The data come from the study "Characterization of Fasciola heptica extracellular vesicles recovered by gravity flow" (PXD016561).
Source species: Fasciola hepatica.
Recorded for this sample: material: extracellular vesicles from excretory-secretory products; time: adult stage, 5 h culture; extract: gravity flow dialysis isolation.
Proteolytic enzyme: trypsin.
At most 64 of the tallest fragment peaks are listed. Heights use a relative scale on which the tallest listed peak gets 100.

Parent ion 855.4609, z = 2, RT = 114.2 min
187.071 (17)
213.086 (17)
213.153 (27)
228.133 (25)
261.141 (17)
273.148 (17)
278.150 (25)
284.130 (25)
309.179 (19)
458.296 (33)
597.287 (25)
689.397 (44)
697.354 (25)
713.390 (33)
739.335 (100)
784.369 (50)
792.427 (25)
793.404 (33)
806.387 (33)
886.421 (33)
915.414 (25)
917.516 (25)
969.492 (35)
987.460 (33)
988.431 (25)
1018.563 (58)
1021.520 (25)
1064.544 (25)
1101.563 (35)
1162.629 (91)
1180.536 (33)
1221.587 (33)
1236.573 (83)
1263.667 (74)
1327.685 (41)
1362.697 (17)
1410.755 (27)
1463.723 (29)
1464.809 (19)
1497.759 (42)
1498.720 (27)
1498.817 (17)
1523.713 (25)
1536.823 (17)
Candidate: VISFTGSTEVGQLIMK
Probability: 99%
Modified residues: none
Elemental formula: C76H128N18O24S
Theoretical neutral mass: 1708.9070 Da
Error: +0.2 ppm
Intensity explained: 32%
Cleavages seen: 8 of 15
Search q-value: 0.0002
Protein's organism: Fasciola hepatica
Neutral mass: 1708.907 Da
Matched peaks:
187.071 (17) ?
213.086 (17) ?
213.153 (27) ?
228.133 (25) ?
261.141 (17) ?
273.148 (17) ?
278.150 (25) y2
284.130 (25) ?
309.179 (19) ?
458.296 (33) ?
597.287 (25) ?
689.397 (44) y6
697.354 (25) y13-NH3++
713.390 (33) ?
739.335 (100) ?
784.369 (50) ?
792.427 (25) ?
793.404 (33) b8
806.387 (33) ?
886.421 (33) ?
915.414 (25) ?
917.516 (25) y8
969.492 (35) ?
987.460 (33) ?
988.431 (25) ?
1018.563 (58) y9
1021.520 (25) b10
1064.544 (25) ?
1101.563 (35) ?
1162.629 (91) y11
1180.536 (33) ?
1221.587 (33) ?
1236.573 (83) ?
1263.667 (74) y12
1327.685 (41) ?
1362.697 (17) ?
1410.755 (27) y13
1463.723 (29) ?
1464.809 (19) ?
1497.759 (42) y14
1498.720 (27) ?
1498.817 (17) ?
1523.713 (25) ?
1536.823 (17) ?